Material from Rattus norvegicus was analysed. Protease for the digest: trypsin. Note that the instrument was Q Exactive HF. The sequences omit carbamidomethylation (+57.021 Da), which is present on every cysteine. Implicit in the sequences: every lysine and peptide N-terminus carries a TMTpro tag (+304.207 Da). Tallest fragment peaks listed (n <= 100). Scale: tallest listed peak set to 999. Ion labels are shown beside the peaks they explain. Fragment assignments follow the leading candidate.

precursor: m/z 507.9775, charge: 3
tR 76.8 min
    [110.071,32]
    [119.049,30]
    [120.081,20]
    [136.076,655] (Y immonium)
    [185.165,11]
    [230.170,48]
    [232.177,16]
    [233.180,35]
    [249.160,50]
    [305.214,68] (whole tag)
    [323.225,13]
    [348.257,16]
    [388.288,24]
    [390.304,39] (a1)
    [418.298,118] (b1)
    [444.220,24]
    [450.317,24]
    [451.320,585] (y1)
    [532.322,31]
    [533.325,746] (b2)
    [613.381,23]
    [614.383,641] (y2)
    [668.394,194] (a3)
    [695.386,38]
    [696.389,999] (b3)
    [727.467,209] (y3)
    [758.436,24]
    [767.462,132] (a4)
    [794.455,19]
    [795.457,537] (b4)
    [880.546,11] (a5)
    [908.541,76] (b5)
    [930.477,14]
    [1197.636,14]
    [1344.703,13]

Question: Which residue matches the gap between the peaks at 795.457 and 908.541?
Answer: The step is 113.084; leucine or isoleucine (L/I) has residue mass 113.084 and matches it.

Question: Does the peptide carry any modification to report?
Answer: No, there is none to report.

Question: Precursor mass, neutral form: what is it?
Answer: Evaluating 3 × (m/z − 1.00728) gives 1520.911 Da.

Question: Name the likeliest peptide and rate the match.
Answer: IDYVLYK (high)